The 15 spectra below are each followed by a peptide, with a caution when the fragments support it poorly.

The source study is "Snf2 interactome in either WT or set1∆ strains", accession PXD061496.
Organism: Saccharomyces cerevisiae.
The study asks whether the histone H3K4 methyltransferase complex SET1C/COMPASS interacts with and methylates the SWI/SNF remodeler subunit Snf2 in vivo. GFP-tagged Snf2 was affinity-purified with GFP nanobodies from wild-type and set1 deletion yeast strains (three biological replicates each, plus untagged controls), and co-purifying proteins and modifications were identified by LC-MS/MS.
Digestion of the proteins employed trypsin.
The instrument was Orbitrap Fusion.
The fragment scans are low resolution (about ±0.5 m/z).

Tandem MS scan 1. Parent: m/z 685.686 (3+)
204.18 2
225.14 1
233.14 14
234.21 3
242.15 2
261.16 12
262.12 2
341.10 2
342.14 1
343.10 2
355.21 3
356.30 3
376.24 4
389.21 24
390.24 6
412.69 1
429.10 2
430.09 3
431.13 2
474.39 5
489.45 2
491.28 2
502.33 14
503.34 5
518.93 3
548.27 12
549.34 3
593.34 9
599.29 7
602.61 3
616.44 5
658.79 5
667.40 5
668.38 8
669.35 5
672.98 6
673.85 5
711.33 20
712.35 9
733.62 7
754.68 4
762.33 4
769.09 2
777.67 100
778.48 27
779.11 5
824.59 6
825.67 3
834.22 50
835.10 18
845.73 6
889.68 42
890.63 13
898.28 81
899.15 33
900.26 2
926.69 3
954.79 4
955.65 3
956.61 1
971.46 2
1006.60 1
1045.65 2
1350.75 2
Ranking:
1) FLQLPIEDKFLYGDGN[+0.9840]GK	good
Matched intensity: 60% | Precursor neutral mass: 2054.036 Da
Peak assignments: 204.18 (y2), 376.24 (y4), 491.28 (y5), 548.27 (y6), 711.33 (y7), 356.30 (y7²⁺), 971.46 (y9), 777.67 (y14²⁺), 834.22 (y15²⁺), 898.28 (y16²⁺), 261.16 (b2), 389.21 (b3), 502.33 (b4), 616.44 (b10²⁺), 672.98 (b11²⁺), 926.69 (b16²⁺), 233.14 (a2), 593.34 (y16-H2O³⁺ or y16-NH3³⁺), 390.24 (b3 iso1), 503.34 (b4 iso1), 549.34 (y6 iso1), 712.35 (y7 iso1)

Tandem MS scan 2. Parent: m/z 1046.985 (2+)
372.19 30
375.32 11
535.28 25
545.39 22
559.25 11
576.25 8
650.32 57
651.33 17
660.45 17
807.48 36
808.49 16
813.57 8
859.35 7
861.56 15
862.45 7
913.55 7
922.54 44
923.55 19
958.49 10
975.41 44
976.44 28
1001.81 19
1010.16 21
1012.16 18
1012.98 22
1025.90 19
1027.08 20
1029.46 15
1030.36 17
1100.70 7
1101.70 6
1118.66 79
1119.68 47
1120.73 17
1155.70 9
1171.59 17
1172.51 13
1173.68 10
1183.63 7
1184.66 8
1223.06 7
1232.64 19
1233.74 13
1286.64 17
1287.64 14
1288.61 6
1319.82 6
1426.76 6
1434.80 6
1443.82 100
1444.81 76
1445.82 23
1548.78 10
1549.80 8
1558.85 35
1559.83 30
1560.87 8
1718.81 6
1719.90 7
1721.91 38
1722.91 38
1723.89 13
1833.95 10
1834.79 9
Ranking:
1) [+57.0215]-WQYDPNNPVDFDGLDIK	fair
Precursor neutral mass: 2091.955 Da
Peak assignments: 375.32 (y3), 545.39 (y5), 660.45 (y6), 807.48 (y7), 922.54 (y8), 1118.66 (y10), 1232.64 (y11), 1443.82 (y13), 1558.85 (y14), 1721.91 (y15), 372.19 (b2), 535.28 (b3), 650.32 (b4), 975.41 (b7), 1171.59 (b9), 1286.64 (b10), 1548.78 (b12), 1718.81 (b14), 1833.95 (b15), 1100.70 (y10-H2O), 1426.76 (y13-NH3), 958.49 (b7-NH3), 861.56 (b6 or y15²⁺), 651.33 (b4 iso1), 808.49 (y7 iso1), 923.55 (y8 iso1), 976.44 (b7 iso1), 1119.68 (y10 iso1), 1172.51 (b9 iso1), 1233.74 (y11 iso1), 1287.64 (b10 iso1), 1444.81 (y13 iso1), 1549.80 (b12 iso1), 1559.83 (y14 iso1), 1719.90 (b14 iso1), 1722.91 (y15 iso1), 1834.79 (b15 iso1)

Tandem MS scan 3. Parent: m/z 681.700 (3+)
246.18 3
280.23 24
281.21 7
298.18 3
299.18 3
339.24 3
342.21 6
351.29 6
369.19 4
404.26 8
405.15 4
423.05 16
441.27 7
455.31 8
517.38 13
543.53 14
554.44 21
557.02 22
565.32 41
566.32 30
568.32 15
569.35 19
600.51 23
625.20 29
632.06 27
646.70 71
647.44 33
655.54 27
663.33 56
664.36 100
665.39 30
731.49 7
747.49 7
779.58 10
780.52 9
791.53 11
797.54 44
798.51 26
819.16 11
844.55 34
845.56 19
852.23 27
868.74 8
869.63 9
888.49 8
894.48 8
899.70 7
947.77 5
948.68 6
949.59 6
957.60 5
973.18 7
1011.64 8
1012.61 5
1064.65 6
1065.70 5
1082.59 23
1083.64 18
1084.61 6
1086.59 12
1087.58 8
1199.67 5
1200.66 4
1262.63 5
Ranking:
1) [+57.0215]-FLHPNWYALPTTVWLK	speculative
2) FLH[+57.0215]PNWYALPTTVWLK	speculative
The peaks do not settle the modification site.
Precursor neutral mass: 2042.078 Da
Peak assignments for the first candidate: 646.70 (y5), 747.49 (y6), 844.55 (y7), 423.05 (y7²⁺), 957.60 (y8), 455.31 (b3), 852.23 (b6), 1086.59 (b8), 1199.67 (b9), 600.51 (b9²⁺), 1011.64 (y9-NH3), 845.56 (y7 iso1), 1012.61 (y9-NH3 iso1), 1087.58 (b8 iso1), 1200.66 (b9 iso1)

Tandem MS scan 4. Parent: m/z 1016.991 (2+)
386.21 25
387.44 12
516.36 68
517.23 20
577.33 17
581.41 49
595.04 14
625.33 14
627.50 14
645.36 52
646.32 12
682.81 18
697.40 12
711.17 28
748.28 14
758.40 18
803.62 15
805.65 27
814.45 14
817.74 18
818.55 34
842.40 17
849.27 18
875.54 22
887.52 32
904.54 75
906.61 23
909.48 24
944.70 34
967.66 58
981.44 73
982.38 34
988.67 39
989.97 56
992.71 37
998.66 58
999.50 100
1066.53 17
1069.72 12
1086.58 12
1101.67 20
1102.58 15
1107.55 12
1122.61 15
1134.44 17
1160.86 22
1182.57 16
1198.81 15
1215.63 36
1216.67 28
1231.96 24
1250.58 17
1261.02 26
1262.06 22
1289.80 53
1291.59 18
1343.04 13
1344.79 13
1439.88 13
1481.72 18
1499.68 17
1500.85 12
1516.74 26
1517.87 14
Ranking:
1) GIIEEFQNNN[+0.9840]DLELQQK	fair
2) GIIEEFQ[+0.9840]NNNDLELQQK	speculative
3) GIIEEFQNN[+0.9840]NDLELQQK	speculative
4) GIIEEFQN[+0.9840]NNDLELQQK	speculative
The peaks do not settle the modification site.
Precursor neutral mass: 2031.967 Da
Peak assignments for the first candidate: 516.36 (y4), 645.36 (y5), 758.40 (y6), 988.67 (y8), 1344.79 (y11), 875.54 (y14²⁺), 386.21 (y3-NH3), 1499.68 (b13-H2O), 517.23 (y4 iso1), 646.32 (y5 iso1), 1500.85 (b13-H2O iso1)

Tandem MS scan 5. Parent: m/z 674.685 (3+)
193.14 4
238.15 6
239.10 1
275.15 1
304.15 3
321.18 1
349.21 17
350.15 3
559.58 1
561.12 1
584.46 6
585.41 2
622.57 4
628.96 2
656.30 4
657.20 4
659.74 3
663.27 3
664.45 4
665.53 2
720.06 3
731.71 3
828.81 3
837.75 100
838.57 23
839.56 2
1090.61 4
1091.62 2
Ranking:
1) [+57.0215]-YQPDGVVVHRDDPALVGK	speculative
Precursor neutral mass: 2021.033 Da
Peak assignments: 584.46 (y6), 731.71 (y14²⁺), 837.75 (y16²⁺), 349.21 (b2), 720.06 (b12²⁺), 1090.61 (y10-NH3), 193.14 (a1), 350.15 (b2 iso1), 585.41 (y6 iso1), 1091.62 (y10-NH3 iso1)

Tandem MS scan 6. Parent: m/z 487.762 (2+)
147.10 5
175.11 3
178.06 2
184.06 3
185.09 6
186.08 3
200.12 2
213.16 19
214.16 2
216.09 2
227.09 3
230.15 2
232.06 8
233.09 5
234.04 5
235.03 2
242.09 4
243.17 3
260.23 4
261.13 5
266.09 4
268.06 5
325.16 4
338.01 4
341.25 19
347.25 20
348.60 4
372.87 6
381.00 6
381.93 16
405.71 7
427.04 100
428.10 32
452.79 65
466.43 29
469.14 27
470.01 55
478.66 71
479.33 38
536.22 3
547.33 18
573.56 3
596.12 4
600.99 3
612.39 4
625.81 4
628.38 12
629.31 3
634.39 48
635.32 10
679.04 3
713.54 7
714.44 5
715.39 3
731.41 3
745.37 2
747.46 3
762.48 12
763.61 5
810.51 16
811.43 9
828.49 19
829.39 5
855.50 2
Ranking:
1) [+27.9949]-AIQSAESIK	good
Matched intensity: 39% | Precursor neutral mass: 973.509 Da
Peak assignments: 147.10 (y1), 260.23 (y2), 347.25 (y3), 547.33 (y5), 634.39 (y6), 762.48 (y7), 381.93 (y7²⁺), 213.16 (b2), 341.25 (b3), 628.38 (b6), 715.39 (b7), 828.49 (b8), 745.37 (y7-NH3), 810.51 (b8-H2O), 185.09 (a2), 478.66 (parent-H2O²⁺), 629.31 (b6 iso1), 635.32 (y6 iso1), 763.61 (y7 iso1), 829.39 (b8 iso1)

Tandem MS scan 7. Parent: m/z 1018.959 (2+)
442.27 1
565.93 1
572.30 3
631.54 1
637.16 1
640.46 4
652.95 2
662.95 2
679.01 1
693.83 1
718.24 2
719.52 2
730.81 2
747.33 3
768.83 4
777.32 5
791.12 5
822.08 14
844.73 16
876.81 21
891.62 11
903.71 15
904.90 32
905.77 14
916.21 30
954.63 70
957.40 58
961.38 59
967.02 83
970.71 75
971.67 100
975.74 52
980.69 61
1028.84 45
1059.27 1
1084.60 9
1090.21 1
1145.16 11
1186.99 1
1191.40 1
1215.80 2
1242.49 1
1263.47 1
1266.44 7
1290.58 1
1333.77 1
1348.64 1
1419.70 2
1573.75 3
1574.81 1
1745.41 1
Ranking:
1) FTSKPQDENNEEGNN[+0.9840]GKK	tentative
2) FTSKPQDENNEEGN[+0.9840]NGKK	speculative
The peaks do not settle the modification site.
Precursor neutral mass: 2035.903 Da
Peak assignments for the first candidate: 747.33 (y7), 1290.58 (b11), 916.21 (b8-NH3), 572.30 (b10-H2O²⁺), 844.73 (b15-H2O²⁺ or b15-NH3²⁺)

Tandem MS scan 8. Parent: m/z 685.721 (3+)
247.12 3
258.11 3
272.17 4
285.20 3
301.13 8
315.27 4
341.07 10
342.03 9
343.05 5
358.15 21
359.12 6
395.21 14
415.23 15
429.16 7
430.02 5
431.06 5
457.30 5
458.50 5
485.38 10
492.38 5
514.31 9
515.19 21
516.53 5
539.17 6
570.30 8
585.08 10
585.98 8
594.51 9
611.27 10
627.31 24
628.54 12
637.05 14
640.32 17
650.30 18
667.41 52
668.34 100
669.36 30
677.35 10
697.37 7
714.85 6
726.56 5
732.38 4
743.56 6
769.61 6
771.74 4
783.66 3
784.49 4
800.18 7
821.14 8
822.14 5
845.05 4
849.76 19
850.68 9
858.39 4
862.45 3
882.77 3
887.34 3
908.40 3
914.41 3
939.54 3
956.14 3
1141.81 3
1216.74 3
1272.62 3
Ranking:
1) [+57.0215]-SENPVLSTIAFLVGLVNPK	speculative
Precursor neutral mass: 2054.141 Da
Peak assignments: 358.15 (y3), 457.30 (y4), 570.30 (y5), 627.31 (y6), 726.56 (y7), 956.14 (y18²⁺), 697.37 (b6), 784.49 (b7), 1216.74 (b11), 714.85 (b13²⁺), 743.56 (b14²⁺), 849.76 (b16²⁺), 341.07 (y3-NH3), 485.38 (b4 or y9-NH3²⁺), 359.12 (y3 iso1)

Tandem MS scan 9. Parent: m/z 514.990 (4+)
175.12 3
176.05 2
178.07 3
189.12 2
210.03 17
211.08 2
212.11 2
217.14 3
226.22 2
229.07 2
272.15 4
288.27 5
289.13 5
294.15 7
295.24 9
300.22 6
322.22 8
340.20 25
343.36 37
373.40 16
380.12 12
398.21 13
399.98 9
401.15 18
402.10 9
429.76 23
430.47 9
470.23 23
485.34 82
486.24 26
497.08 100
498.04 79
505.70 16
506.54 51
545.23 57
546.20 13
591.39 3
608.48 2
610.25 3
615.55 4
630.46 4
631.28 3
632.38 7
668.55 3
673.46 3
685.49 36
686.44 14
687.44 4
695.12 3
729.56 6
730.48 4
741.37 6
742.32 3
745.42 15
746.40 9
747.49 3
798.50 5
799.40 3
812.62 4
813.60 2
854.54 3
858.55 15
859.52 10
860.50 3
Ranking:
1) NNNNSSNHSNNN[+0.9840]N[+0.9840]NIKKK	speculative
2) NNNNSSN[+0.9840]HSNNNN[+0.9840]NIKKK	speculative
3) NNNNSSNHSNN[+0.9840]NN[+0.9840]NIKKK	speculative
4) NNN[+0.9840]NSSNHSNNNN[+0.9840]NIKKK	speculative
The peaks do not settle the modification site.
Precursor neutral mass: 2055.931 Da
Peak assignments for the first candidate: 630.46 (y5), 545.23 (y9²⁺), 505.70 (y13³⁺), 343.36 (b3), 485.34 (b9²⁺), 373.40 (y6²⁺ or b7²⁺), 745.42 (b7 or y6)

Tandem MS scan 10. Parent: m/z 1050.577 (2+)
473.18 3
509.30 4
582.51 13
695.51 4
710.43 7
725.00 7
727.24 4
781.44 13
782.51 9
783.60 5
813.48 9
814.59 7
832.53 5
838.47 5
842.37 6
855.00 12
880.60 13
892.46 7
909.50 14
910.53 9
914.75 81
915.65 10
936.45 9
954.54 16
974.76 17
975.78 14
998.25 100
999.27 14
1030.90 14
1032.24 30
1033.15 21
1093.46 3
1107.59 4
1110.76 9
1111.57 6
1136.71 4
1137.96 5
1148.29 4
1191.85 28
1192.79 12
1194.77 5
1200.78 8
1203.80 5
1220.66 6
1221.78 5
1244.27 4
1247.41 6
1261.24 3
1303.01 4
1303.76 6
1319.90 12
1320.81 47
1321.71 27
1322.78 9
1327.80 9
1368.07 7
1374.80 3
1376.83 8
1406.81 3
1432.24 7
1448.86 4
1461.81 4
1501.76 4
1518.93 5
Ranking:
1) SGQPPTNVQPTIGQLPQLPK	good
Matched intensity: 44% | Precursor neutral mass: 2099.139 Da
Peak assignments: 582.51 (y5), 695.51 (y6), 880.60 (y8), 1191.85 (y11), 1319.90 (y12), 914.75 (y17²⁺), 781.44 (b8), 909.50 (b9), 1107.59 (b11), 1220.66 (b12), 1518.93 (b15), 998.25 (y19-H2O²⁺), 892.46 (b9-NH3), 1203.80 (b12-NH3), 1501.76 (b15-NH3), 910.53 (b9 iso1), 1192.79 (y11 iso1), 1221.78 (b12 iso1)

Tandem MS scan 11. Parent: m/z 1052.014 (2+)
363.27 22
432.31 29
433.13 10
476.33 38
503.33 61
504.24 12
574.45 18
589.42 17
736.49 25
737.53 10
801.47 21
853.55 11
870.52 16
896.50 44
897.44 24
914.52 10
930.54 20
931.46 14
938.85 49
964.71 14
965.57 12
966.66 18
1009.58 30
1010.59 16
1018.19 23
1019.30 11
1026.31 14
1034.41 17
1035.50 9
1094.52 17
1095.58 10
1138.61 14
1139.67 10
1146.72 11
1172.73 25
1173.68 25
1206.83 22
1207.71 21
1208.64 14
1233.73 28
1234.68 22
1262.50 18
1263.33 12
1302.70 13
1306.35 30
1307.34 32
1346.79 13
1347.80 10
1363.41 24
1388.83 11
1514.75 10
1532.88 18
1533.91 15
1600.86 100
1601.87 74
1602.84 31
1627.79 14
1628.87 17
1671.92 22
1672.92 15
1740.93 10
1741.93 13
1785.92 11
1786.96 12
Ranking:
1) [+57.0215]-LFNAPDSEYLC[+57.0215]FILSTR	good
Matched intensity: 52% | Precursor neutral mass: 2102.013 Da
Peak assignments: 363.27 (y3), 476.33 (y4), 589.42 (y5), 736.49 (y6), 896.50 (y7), 1009.58 (y8), 1172.73 (y9), 1388.83 (y11), 1600.86 (y13), 1671.92 (y14), 1785.92 (y15), 432.31 (b3), 503.33 (b4), 1094.52 (b9), 1514.75 (b12), 1627.79 (b13), 1740.93 (b14), 914.52 (b8-NH3), 433.13 (b3 iso1), 504.24 (b4 iso1), 737.53 (y6 iso1), 897.44 (y7 iso1), 1010.59 (y8 iso1), 1095.58 (b9 iso1), 1601.87 (y13 iso1), 1628.87 (b13 iso1), 1672.92 (y14 iso1), 1741.93 (b14 iso1), 1786.96 (y15 iso1)

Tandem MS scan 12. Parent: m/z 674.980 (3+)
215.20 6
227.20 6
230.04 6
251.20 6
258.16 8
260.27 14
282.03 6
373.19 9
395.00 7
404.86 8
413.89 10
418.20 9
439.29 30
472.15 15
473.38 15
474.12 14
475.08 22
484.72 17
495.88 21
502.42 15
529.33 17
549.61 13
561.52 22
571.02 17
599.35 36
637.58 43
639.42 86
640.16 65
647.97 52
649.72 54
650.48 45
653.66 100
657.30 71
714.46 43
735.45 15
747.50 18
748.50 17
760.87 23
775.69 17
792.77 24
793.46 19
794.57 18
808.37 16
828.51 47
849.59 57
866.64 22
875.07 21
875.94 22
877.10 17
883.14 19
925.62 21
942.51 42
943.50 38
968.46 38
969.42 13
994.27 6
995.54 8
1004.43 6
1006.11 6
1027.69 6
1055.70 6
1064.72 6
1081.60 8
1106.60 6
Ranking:
1) [+57.0215]-SIC[+57.0215]FENC[+57.0215]LNNDPEILK	tentative
2) SIC[+57.0215]FE[+57.0215]NC[+57.0215]LNNDPEILK	speculative
The peaks do not settle the modification site.
Precursor neutral mass: 2021.918 Da
Peak assignments for the first candidate: 260.27 (y2), 373.19 (y3), 502.42 (y4), 599.35 (y5), 714.46 (y6), 828.51 (y7), 942.51 (y8), 472.15 (y8²⁺), 1055.70 (y9), 258.16 (b2), 418.20 (b3), 808.37 (b6), 404.86 (b6²⁺), 968.46 (b7), 1081.60 (b8), 969.42 (b7 iso1)

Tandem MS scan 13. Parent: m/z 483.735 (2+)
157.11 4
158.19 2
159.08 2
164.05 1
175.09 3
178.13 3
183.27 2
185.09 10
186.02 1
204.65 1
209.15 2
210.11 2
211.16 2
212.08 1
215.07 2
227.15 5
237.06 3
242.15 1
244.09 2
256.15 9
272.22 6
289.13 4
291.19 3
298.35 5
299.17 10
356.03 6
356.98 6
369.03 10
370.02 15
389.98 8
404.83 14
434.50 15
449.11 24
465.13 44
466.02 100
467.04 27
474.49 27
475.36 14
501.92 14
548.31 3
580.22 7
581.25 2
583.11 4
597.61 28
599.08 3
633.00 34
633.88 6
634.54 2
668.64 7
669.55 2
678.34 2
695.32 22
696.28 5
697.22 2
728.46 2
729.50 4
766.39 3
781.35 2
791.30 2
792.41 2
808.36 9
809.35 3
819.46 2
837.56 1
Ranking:
1) SAIN[+0.9840]QYNR	fair
2) SAINQ[+0.9840]YNR	speculative
3) SAINQYN[+0.9840]R	speculative
The peaks do not settle the modification site.
Precursor neutral mass: 965.455 Da
Peak assignments for the first candidate: 175.09 (y1), 289.13 (y2), 580.22 (y4), 695.32 (y5), 808.36 (y6), 404.83 (y6²⁺), 159.08 (b2), 157.11 (y1-H2O), 791.30 (y6-NH3), 369.03 (b4-H2O), 370.02 (b4-NH3), 474.49 (parent-H2O²⁺), 581.25 (y4 iso1), 696.28 (y5 iso1), 809.35 (y6 iso1)

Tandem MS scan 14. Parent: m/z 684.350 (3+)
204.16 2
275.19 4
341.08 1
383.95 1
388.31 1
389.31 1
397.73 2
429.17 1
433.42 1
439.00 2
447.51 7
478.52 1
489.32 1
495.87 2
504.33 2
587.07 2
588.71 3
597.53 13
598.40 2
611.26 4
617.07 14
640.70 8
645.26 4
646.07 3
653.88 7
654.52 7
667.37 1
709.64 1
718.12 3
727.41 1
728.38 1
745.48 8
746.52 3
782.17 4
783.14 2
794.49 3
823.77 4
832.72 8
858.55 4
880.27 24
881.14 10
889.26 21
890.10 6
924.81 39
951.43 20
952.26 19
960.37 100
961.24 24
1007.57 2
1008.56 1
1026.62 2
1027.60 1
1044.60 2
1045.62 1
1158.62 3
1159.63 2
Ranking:
1) QTMVVDSISLTMSNRQQI	fair
Precursor neutral mass: 2050.028 Da
Peak assignments: 745.48 (y6), 653.88 (b12²⁺), 832.72 (b15²⁺), 960.37 (b17²⁺), 858.55 (y7-H2O), 1158.62 (b11-NH3), 951.43 (b17-H2O²⁺), 746.52 (y6 iso1), 1159.63 (b11-NH3 iso1)

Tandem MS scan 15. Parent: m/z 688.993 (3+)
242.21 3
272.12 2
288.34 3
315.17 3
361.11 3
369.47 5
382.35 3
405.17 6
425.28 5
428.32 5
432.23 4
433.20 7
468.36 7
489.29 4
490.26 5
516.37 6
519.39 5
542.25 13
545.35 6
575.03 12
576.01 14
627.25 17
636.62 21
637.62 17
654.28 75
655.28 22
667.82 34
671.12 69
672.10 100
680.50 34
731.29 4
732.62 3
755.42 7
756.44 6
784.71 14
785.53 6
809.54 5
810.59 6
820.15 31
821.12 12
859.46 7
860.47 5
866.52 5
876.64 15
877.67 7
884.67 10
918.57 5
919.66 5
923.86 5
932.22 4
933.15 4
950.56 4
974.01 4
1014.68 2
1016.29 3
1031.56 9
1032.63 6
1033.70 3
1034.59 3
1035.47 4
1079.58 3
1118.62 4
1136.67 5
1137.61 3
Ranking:
1) [+57.0215]-STKDM[+15.9949]IDAVFEQDSHLR	speculative
Precursor neutral mass: 2063.957 Da
Peak assignments: 288.34 (y2), 425.28 (y3), 627.25 (y5), 755.42 (y6), 884.67 (y7), 1031.56 (y8), 516.37 (y8²⁺), 489.29 (b4), 636.62 (b5), 468.36 (b8²⁺), 1034.59 (b9), 866.52 (y7-H2O), 1032.63 (y8 iso1)